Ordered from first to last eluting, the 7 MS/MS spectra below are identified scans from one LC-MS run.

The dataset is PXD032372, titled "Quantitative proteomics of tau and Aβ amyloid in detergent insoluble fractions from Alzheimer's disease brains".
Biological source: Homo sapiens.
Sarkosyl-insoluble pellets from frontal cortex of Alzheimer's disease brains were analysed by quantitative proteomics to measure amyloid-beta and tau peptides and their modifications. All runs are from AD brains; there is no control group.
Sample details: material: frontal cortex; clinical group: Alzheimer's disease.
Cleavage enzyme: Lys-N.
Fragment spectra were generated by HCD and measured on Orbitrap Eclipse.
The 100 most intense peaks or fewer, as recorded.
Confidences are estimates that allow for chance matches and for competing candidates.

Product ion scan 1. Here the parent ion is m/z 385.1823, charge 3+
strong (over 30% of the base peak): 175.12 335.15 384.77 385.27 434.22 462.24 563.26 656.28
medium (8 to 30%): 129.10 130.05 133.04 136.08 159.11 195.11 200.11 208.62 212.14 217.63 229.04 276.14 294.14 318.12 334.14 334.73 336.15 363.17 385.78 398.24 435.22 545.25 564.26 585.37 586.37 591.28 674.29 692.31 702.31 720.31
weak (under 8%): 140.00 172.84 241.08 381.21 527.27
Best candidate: KM(+15.99)SVEEVC(+57.02)R
P(correct): 99%
Theoretical neutral mass: 1152.5267 Da
Precursor error: -1.4 ppm
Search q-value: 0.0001
Protein: Sodium/potassium-transporting ATPase subunit alpha-3 (ATP1A3, P13637)
Position in protein: 35-43
Neutral mass: 1152.525 Da
Matched peaks:
133.04: Imm-C(cam)
175.12: y_1
212.14: b_2-CH4SO
276.14: b_2
318.12: y_2-NH3
334.14: M(+15.99)SV internal
335.15: y_2
336.15: y_2+i
363.17: b_3
398.24: b_4-CH4SO
434.22: y_3
435.22: y_3+i
462.24: b_4
545.25: y_4-H2O
563.26: y_4
591.28: b_5
674.29: y_5-H2O
692.31: y_5
702.31: b_6-H2O
720.31: b_6

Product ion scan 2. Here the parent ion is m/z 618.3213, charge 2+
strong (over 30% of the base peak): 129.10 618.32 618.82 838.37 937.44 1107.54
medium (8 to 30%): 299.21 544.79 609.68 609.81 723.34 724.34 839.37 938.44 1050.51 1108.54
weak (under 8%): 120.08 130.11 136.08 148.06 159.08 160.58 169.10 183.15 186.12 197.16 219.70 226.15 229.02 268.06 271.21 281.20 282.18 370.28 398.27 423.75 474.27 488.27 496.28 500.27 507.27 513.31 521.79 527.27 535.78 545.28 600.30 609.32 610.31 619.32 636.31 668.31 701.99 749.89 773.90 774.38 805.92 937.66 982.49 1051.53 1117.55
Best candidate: KGIVDSERNAF
P(correct): 99%
Theoretical neutral mass: 1234.6306 Da
Precursor error: -2.1 ppm
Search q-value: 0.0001
Protein: Reticulon-3 (RTN3, O95197)
Position in protein: 664-674
Neutral mass: 1234.628 Da
Matched peaks:
120.08: Imm-F
169.10: b_2-NH3
186.12: b_2
271.21: a_3
281.20: b_3-H2O
282.18: b_3-NH3
299.21: b_3
370.28: a_4
398.27: b_4
496.28: b_5-NH3
500.27: b_9(2+)
507.27: y_4
513.31: b_5
527.27: b_10-NH3(2+)
535.78: b_10(2+)
609.32: precursor-H2O(2+)
609.81: precursor-NH3(2+)
610.31: precursor-NH3(2+)+i
618.32: precursor(2+)
618.82: precursor(2+)+i
619.32: precursor(2+)+2i
636.31: y_5
723.34: y_6
724.34: y_6+i
838.37: y_7
839.37: y_7+i
937.44: y_8
938.44: y_8+i
982.49: b_9-NH3
1050.51: y_9
1107.54: y_10
1108.54: y_10+i

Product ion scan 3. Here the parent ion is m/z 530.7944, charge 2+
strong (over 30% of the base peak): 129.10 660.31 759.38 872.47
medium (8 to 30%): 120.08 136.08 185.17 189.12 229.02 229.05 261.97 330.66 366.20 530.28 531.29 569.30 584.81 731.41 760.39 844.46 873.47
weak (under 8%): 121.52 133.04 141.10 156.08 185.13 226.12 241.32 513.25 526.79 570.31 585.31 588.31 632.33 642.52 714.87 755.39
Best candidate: KSVGGAC(+57.02)VLVA
P(correct): 90%
Theoretical neutral mass: 1059.5747 Da
Precursor error: -0.4 ppm
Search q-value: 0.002
Protein: Large ribosomal subunit protein uL15 (RPL27A, P46776)
Position in protein: 138-148
Neutral mass: 1059.574 Da
Matched peaks:
133.04: Imm-C(cam)
189.12: y_2
330.66: b_7(2+)
660.31: b_7
759.38: b_8
760.39: b_8+i
844.46: a_9
872.47: b_9
873.47: b_9+i

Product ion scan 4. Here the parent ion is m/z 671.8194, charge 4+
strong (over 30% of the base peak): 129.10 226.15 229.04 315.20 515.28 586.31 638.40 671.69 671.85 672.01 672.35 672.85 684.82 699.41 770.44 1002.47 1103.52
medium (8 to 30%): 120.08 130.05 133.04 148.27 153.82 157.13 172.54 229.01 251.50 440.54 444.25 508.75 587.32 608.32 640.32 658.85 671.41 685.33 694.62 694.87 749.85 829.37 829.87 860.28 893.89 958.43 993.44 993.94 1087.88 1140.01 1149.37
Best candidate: KKAAAPAPEEEMDEC(+57.02)EQALAAEPKA
P(correct): 90%
Theoretical neutral mass: 2683.2469 Da
Precursor error: +0.6 ppm
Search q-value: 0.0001
Protein: Elongation factor 1-gamma (EEF1G, P26641)
Position in protein: 252-276
Neutral mass: 2683.248 Da
Matched peaks:
129.10: b_2(2+)
133.04: Imm-C(cam)
226.15: PK internal
315.20: y_3
444.25: y_4
515.28: y_5
586.31: y_6
587.32: y_6+i
638.40: b_7
684.82: b_13(2+)
699.41: y_7
770.44: y_8
829.37: b_15(2+)
829.87: b_15(2+)+i
893.89: b_16(2+)
993.44: b_18(2+)
993.94: b_18(2+)+i

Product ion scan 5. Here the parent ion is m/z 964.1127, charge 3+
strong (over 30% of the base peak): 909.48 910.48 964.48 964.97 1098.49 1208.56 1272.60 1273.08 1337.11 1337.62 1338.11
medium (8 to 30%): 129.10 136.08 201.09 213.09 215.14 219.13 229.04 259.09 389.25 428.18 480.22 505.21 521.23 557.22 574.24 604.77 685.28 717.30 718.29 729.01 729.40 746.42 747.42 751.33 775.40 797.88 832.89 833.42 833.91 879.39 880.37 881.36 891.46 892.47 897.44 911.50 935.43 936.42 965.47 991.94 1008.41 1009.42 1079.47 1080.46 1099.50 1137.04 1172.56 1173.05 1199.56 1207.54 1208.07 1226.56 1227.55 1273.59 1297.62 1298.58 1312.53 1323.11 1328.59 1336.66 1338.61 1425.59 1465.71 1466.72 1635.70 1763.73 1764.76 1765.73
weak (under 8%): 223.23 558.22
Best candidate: KFIQQTYPSGGEEQAQYC(+57.02)RAAEELS
P(correct): 90%
Theoretical neutral mass: 2889.3239 Da
Precursor error: -2.7 ppm
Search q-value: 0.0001
Protein: Programmed cell death 6-interacting protein (PDCD6IP, Q8WUM4)
Position in protein: 23-47
Neutral mass: 2889.316 Da
Matched peaks:
136.08: Imm-Y
219.13: y_2
389.25: b_3
428.18: PSGGE internal
521.23: QQTY internal
604.77: y_10-H2O(2+)
729.40: b_6-NH3
746.42: b_6
747.42: b_6+i
775.40: y_7
832.89: b_15(2+)
891.46: b_7-H2O
909.48: b_7
910.48: b_7+i
935.43: y_8
1080.46: y_9-H2O
1098.49: y_9
1099.50: y_9+i
1207.54: b_21(2+)
1208.56: y_10-H2O
1226.56: y_10
1336.66: b_12
1465.71: b_13
1466.72: b_13+i

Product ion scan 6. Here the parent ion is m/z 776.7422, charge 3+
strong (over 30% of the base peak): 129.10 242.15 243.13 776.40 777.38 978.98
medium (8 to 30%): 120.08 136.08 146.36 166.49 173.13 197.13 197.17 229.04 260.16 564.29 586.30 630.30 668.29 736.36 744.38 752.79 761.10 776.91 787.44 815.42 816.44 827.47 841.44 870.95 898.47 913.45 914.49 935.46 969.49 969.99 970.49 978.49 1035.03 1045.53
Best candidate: KLDNTTAAVQELGRENQSLQI
P(correct): 90%
Theoretical neutral mass: 2327.2081 Da
Precursor error: -1.4 ppm
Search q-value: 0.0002
Protein: Early endosome antigen 1 (EEA1, Q15075)
Position in protein: 1319-1339
Neutral mass: 2327.205 Da
Matched peaks:
242.15: y_2-H2O
243.13: y_2-NH3
260.16: y_2
586.30: b_11(2+)
744.38: b_7
815.42: b_8
870.95: b_16(2+)
914.49: b_9
969.49: b_18-H2O(2+)
969.99: b_18-NH3(2+)
978.49: b_18(2+)
1035.03: b_19(2+)

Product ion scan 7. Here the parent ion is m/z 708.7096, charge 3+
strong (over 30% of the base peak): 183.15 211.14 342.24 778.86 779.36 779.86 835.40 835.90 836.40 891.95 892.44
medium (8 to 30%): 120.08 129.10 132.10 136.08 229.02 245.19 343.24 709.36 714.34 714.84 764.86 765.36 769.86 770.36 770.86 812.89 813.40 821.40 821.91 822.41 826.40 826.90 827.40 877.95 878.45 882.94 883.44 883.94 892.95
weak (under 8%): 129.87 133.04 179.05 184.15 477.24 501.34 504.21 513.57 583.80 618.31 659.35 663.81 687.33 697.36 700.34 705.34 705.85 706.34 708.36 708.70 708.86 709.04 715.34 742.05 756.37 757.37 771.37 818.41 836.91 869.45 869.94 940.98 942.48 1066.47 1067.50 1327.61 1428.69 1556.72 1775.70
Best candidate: KTNFFGTRDVC(+57.02)TELLPLI
P(correct): 90%
Theoretical neutral mass: 2123.1085 Da
Precursor error: -0.7 ppm
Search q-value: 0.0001
Protein: Carbonyl reductase [NADPH] 1 (CBR1, P16152)
Position in protein: 112-129
Neutral mass: 2123.107 Da
Matched peaks:
120.08: Imm-F
132.10: y_1
133.04: Imm-C(cam)
183.15: LP-CO internal
184.15: LP-CO internal+i
211.14: LP internal
245.19: y_2
342.24: y_3
343.24: y_3+i
504.21: C(+57.02)TEL internal
583.80: b_10(2+)
663.81: b_11(2+)
705.34: b_12-H2O(2+)
705.85: b_12-H2O(2+)+i
714.34: b_12(2+)
714.84: b_12(2+)+i
715.34: b_12(2+)+2i
769.86: b_13-H2O(2+)
770.36: b_13-NH3(2+)
770.86: b_13-NH3(2+)+i
771.37: b_13-NH3(2+)+2i
778.86: b_13(2+)
779.36: b_13(2+)+i
779.86: b_13(2+)+2i
826.40: b_14-H2O(2+)
826.90: b_14-NH3(2+)
827.40: b_14-NH3(2+)+i
835.40: b_14(2+)
835.90: b_14(2+)+i
836.40: b_14(2+)+2i
836.91: b_14(2+)+3i
882.94: b_15-H2O(2+)
883.44: b_15-H2O(2+)+i
883.94: b_15-H2O(2+)+2i
891.95: b_15(2+)
892.44: b_15(2+)+i
892.95: b_15(2+)+2i
1556.72: b_13